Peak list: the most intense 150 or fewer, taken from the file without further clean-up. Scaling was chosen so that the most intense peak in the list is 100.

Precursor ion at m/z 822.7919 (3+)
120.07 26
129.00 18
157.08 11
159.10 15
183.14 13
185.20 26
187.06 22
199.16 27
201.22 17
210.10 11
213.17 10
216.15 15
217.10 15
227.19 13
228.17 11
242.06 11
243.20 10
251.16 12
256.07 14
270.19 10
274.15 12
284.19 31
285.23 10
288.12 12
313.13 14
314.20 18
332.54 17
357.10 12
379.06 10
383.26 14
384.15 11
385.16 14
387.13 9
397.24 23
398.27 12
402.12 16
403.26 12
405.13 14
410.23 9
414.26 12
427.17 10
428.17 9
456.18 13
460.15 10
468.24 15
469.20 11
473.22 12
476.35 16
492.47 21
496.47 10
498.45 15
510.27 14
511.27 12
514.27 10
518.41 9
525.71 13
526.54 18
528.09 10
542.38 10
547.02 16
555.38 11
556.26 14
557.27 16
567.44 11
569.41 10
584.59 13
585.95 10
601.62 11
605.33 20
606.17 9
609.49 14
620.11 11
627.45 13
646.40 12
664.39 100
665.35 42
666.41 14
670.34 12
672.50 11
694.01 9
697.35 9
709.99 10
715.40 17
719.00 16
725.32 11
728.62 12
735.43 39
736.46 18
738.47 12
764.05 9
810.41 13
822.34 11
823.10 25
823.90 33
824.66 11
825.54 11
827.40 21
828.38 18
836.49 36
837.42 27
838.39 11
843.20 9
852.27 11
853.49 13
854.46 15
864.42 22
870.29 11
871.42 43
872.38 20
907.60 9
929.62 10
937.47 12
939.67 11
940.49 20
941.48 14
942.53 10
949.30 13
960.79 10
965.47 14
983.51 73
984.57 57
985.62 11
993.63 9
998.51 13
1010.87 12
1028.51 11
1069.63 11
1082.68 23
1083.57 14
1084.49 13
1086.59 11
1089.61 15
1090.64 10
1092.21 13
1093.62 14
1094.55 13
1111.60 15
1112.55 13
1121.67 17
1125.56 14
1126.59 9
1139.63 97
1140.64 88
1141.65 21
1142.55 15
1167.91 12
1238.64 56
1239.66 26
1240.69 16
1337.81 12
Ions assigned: 120.07 = immonium F, 159.10 = a2, 187.06 = b2, 274.15 = b3, 284.19 = y5^2+, 385.16 = b4-NH3, 397.24 = y3, 402.12 = b4, 456.18 = b5-NH3, 473.22 = b5, 510.27 = y4, 567.44 = y5, 620.11 = y12^2+, 646.40 = y6-H2O, 664.39 = y6, 665.35 = y6 13C, 715.40 = b7, 735.43 = y7, 736.46 = y7 13C, 810.41 = b8-H2O, 836.49 = y8, 983.51 = y9, 984.57 = y9 13C, 1028.51 = b10, 1082.68 = y10, 1083.57 = y10 13C, 1121.67 = y11-H2O, 1139.63 = y11, 1238.64 = y12, 1239.66 = y12 13C, 1337.81 = y13
Putative peptide: ADSQAQ(+0.98)LLLSTVVGVFTAPGLHLK
Conf.: 0.60
Also possible: ADSQ(+0.98)AQLLLSTVVGVFTAPGLHLK - 0.35
Species: Homo sapiens
Neutral mass: 2465.354 Da

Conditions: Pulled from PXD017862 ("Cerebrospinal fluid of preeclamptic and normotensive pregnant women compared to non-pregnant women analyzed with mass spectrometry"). In terms of species, the sample is from Homo sapiens. Digestion of the proteins employed trypsin. The fragmentation method was HCD, and the measurements were made on Orbitrap Fusion Lumos. Low-resolution MS/MS; allow 0.5 m/z on fragment masses.